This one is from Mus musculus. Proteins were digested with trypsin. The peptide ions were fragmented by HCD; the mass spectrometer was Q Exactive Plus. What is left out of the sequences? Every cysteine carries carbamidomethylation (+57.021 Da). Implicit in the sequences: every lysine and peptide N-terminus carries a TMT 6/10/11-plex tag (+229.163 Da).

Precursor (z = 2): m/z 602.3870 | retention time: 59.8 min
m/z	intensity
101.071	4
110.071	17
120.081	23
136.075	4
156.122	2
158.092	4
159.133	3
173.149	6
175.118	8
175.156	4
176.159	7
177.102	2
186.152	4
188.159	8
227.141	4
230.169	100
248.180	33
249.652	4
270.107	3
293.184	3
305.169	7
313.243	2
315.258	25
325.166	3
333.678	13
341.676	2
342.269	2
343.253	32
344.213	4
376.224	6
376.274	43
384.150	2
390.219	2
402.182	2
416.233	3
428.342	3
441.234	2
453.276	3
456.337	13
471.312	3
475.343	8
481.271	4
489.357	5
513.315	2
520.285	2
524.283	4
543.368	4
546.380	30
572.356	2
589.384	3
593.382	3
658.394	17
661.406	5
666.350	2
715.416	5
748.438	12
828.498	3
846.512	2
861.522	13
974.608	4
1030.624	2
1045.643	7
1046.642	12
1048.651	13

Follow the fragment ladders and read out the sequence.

The precursor, m/z 602.3870 with charge state 2+, has neutral mass 1202.759 Da.

Reading from the C-terminal end, the y series starts at water plus a proton (19.018):
y1 376.274: +357.256 = K(+229.16)
y2 489.357: +113.083 = L/I
y3 546.380: +57.023 = G
y4 661.406: +115.026 = D
y5 748.438: +87.032 = S
y6 861.522: +113.084 = L/I
Interval from the last y ion to the full peptide (MH+): 342.24 = L/I with the terminal +229.16

From the N-terminus, the b series, with one proton (1.007) as its origin:
b1 343.253: +342.246 = L/I with the terminal +229.16
b2 456.337: +113.084 = L/I
b3 543.368: +87.031 = S
b4 658.394: +115.026 = D
b5 715.416: +57.022 = G
b6 828.498: +113.082 = L/I
From the last b ion to the whole peptide (MH+, less water): 357.26 = K(+229.16)

Matched peptide: IISDGLK. Calculated mass: 1202.764 Da. Note that the steps do not separate L from I.

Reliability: firm, 99%
Annotation:
y1	376.274
y2	489.357
y3	546.380
y4	661.406
y5	748.438
y6	861.522
b1	343.253
b2	456.337
b3	543.368
b4	658.394
b5	715.416
b6	828.498
a1	315.258
a2	428.342
precursor-H2O++	593.382
cleaved tag	230.169